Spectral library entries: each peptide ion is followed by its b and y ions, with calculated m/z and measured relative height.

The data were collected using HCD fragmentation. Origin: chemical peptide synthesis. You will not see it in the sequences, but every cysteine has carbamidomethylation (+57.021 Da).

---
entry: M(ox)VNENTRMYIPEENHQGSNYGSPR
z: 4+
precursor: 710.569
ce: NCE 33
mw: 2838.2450
mass_to_charge: [175.119, 247.111, 272.172, 359.204, 361.154, 416.225, 431.198, 483.225, 496.718, 524.566, 551.755, 578.250, 608.776, 673.298, 693.331, 737.819, 746.012, 780.363, 784.026, 786.345, 827.040, 837.385, 842.887, 865.054, 869.382, 898.077, 924.419, 965.444, 992.429, 1102.502, 1155.492, 1216.545, 1268.576, 1571.683]
RelativeIntensity: [4, 16, 11, 3, 5, 16, 12, 3, 9, 12, 21, 3, 11, 9, 11, 6, 3, 15, 6, 100, 13, 75, 5, 58, 5, 11, 4, 39, 6, 7, 8, 3, 7, 3]
label: ["y1", "b2", "y2", "y3", "b3", "y4", "b7 2+", "y9 2+", "b8 2+", "y14 3+", "y10 2+", "b9 2+", "y11 2+", "y12 2+", "y6", "y13 2+", "y19 3+", "y7", "y20 3+", "y14 2+", "y21 3+", "y8", "y15 2+", "y22 3+", "b14 2+", "y23 3+", "y16 2+", "y9", "b8", "y10", "b9", "y11", "b10", "y14"]

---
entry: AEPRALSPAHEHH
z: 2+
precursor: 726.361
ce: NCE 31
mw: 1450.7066
mass_to_charge: [156.077, 293.136, 422.178, 515.775, 559.237, 580.296, 626.321, 648.826, 725.394, 727.327, 814.359, 893.484, 1030.543, 1159.585, 1296.644]
RelativeIntensity: [54, 26, 10, 12, 9, 34, 100, 64, 10, 17, 6, 11, 15, 37, 22]
label: ["y1", "y2", "y3", "b10 2+", "y4", "b11 2+", "y11 2+", "b12 2+", "b7", "y6", "y7", "b9", "b10", "b11", "b12"]

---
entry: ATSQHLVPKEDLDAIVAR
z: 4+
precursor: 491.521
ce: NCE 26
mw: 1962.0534
mass_to_charge: [173.092, 173.116, 175.119, 229.658, 246.156, 345.224, 369.201, 458.309, 478.912, 525.967, 529.346, 565.314, 597.664, 603.809, 613.841, 631.346, 638.326, 644.373, 660.351, 663.375, 717.865, 719.917, 737.394, 753.383, 788.446, 809.925, 834.447, 1001.526]
RelativeIntensity: [11, 8, 9, 5, 18, 100, 3, 20, 3, 5, 11, 8, 53, 6, 24, 24, 12, 10, 3, 4, 23, 5, 37, 32, 5, 3, 3, 3]
label: ["b2", "y3 2+", "y1", "y4 2+", "y2", "y3", "b7 2+", "y4", "b13 3+", "y14 3+", "y5", "y10 2+", "y16 3+", "b11 2+", "y11 2+", "y17 3+", "b6", "y6", "b12 2+", "y12 2+", "b13 2+", "y13 2+", "b7", "b14 2+", "y14 2+", "b15 2+", "b8", "y9"]

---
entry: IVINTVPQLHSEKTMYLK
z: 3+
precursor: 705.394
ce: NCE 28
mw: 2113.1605
mass_to_charge: [147.113, 213.160, 260.197, 326.244, 423.260, 625.334, 655.348, 689.363, 737.890, 783.443, 787.424, 837.948, 894.969, 951.511, 999.518, 1001.046, 1136.577, 1474.772]
RelativeIntensity: [5, 58, 4, 8, 3, 2, 2, 3, 100, 3, 21, 26, 57, 85, 7, 2, 6, 17]
label: ["y1", "b2", "y2", "b3", "y3", "y10 2+", "y5", "y11 2+", "y12 2+", "y6", "y13 2+", "y14 2+", "y15 2+", "y16 2+", "y8", "y17 2+", "y9", "y12"]

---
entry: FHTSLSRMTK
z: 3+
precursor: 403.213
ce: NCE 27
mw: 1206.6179
mass_to_charge: [147.113, 248.160, 285.135, 368.213, 379.201, 411.729, 462.253, 530.782, 531.263, 622.334, 673.330, 735.418, 822.450]
RelativeIntensity: [67, 7, 85, 17, 10, 20, 100, 35, 28, 23, 10, 20, 13]
label: ["y1", "y2", "b2", "y6 2+", "y3", "y7 2+", "y8 2+", "y9 2+", "b9 2+", "y5", "b6", "y6", "y7"]

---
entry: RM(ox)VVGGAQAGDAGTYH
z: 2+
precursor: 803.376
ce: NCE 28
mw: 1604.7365
mass_to_charge: [156.077, 304.144, 319.140, 403.212, 408.213, 420.188, 443.732, 477.209, 502.281, 529.756, 548.246, 559.302, 565.275, 593.785, 616.324, 644.309, 663.273, 687.361, 720.295, 725.841, 791.332, 815.419, 886.456, 919.390, 943.478, 990.428, 1058.505, 1104.470, 1129.542, 1186.563, 1203.539, 1287.611, 1449.643, 1450.674]
RelativeIntensity: [100, 1, 38, 2, 2, 7, 2, 14, 7, 7, 41, 2, 4, 5, 2, 6, 3, 5, 9, 3, 7, 8, 7, 1, 3, 1, 25, 5, 7, 6, 2, 15, 1, 27]
label: ["y1", "b2", "y2", "b3", "b8 2+", "y3", "b9 2+", "y4", "b4", "b11 2+", "y5", "b5", "b12 2+", "b13 2+", "b6", "b14 2+", "y6", "b7", "y7", "b15 2+", "y8", "b8", "b9", "y9", "b10", "y10", "b11", "y12", "b12", "b13", "y13", "b14", "y15", "b15"]

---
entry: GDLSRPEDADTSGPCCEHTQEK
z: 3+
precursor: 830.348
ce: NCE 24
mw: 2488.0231
mass_to_charge: [276.155, 505.262, 594.742, 623.253, 642.321, 666.769, 717.293, 755.368, 810.325, 931.394, 980.886, 992.892, 1043.416, 1056.459, 1157.507, 1171.966, 1188.477, 1244.539, 1245.499, 1301.560]
RelativeIntensity: [16, 19, 74, 92, 15, 38, 100, 22, 69, 21, 19, 25, 23, 64, 24, 35, 38, 49, 38, 37]
label: ["y2", "y4", "y9 2+", "y10 2+", "y5", "y11 2+", "y12 2+", "b7", "y14 2+", "y7", "y17 2+", "b18 2+", "b19 2+", "b10", "b11", "b21 2+", "y9", "b12", "y10", "b13"]

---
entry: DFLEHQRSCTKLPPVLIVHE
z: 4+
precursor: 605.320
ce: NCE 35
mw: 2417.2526
mass_to_charge: [148.060, 263.103, 285.119, 376.187, 384.188, 403.742, 452.269, 463.728, 497.272, 505.229, 505.917, 538.268, 570.619, 587.259, 603.642, 610.356, 637.783, 638.684, 641.337, 642.288, 681.698, 701.830, 709.424, 719.393, 758.372, 768.416, 770.347, 806.477, 806.899, 903.530, 904.959, 961.501]
RelativeIntensity: [32, 54, 100, 13, 42, 19, 92, 2, 32, 6, 3, 27, 9, 4, 11, 40, 8, 5, 8, 5, 4, 40, 18, 7, 23, 3, 3, 42, 5, 31, 5, 8]
label: ["y1", "b2", "y2", "b3", "y3", "y7 2+", "y8 2+", "b7 2+", "y4", "b4", "b12 3+", "b13 3+", "b14 3+", "b9 2+", "b15 3+", "y5", "b10 2+", "y16 3+", "b16 3+", "b5", "y17 3+", "b11 2+", "y6", "y18 3+", "b12 2+", "y19 3+", "b6", "y7", "b13 2+", "y8", "b15 2+", "b16 2+"]

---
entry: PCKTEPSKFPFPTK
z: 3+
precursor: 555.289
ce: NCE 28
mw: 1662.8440
mass_to_charge: [147.113, 248.160, 258.091, 345.213, 400.684, 464.731, 524.795, 538.266, 589.334, 616.276, 639.840, 660.326, 703.888, 736.403, 759.376, 783.903]
RelativeIntensity: [60, 14, 33, 67, 13, 84, 88, 100, 96, 50, 22, 33, 38, 61, 37, 47]
label: ["y1", "y2", "b2", "y3", "b7 2+", "b8 2+", "y9 2+", "b9 2+", "y5", "b5", "y11 2+", "b11 2+", "y12 2+", "y6", "b13 2+", "y13 2+"]

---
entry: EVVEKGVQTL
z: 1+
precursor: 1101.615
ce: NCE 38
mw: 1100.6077
mass_to_charge: [229.118, 328.187, 457.229, 642.346, 645.393, 741.414]
RelativeIntensity: [100, 30, 12, 37, 12, 10]
label: ["b2", "b3", "b4", "b6", "y6", "b7"]

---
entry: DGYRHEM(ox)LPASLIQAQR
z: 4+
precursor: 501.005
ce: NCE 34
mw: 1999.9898
mass_to_charge: [175.119, 187.611, 251.640, 303.178, 308.182, 374.215, 379.664, 443.759, 453.182, 492.285, 502.273, 509.724, 558.251, 593.769, 615.357, 629.279, 637.285, 693.827, 758.322, 1018.441]
RelativeIntensity: [55, 2, 4, 9, 5, 55, 2, 2, 19, 9, 100, 47, 12, 29, 20, 16, 25, 6, 2, 10]
label: ["y1", "y3 2+", "y4 2+", "y2", "y5 2+", "y3", "b6 2+", "y8 2+", "b7 2+", "y9 2+", "y4", "b8 2+", "b9 2+", "b10 2+", "y5", "b5", "b11 2+", "b12 2+", "b6", "b8"]

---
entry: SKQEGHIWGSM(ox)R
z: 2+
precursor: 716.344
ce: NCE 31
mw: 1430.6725
mass_to_charge: [175.119, 216.134, 322.154, 344.193, 409.186, 451.719, 466.208, 473.235, 512.254, 530.257, 544.751, 608.780, 652.287, 667.316, 672.828, 765.371, 780.400, 902.430, 959.452, 966.479, 1023.501, 1088.494, 1110.533, 1216.553, 1257.568]
RelativeIntensity: [27, 68, 4, 48, 8, 5, 47, 24, 6, 12, 5, 44, 100, 60, 15, 42, 67, 23, 48, 28, 4, 38, 3, 22, 4]
label: ["y1", "b2", "y2", "b3", "y3", "y7 2+", "y4", "b4", "b9 2+", "b5", "y9 2+", "y10 2+", "y5", "b6", "y11 2+", "y6", "b7", "y7", "y8", "b8", "b9", "y9", "b10", "y10", "b11"]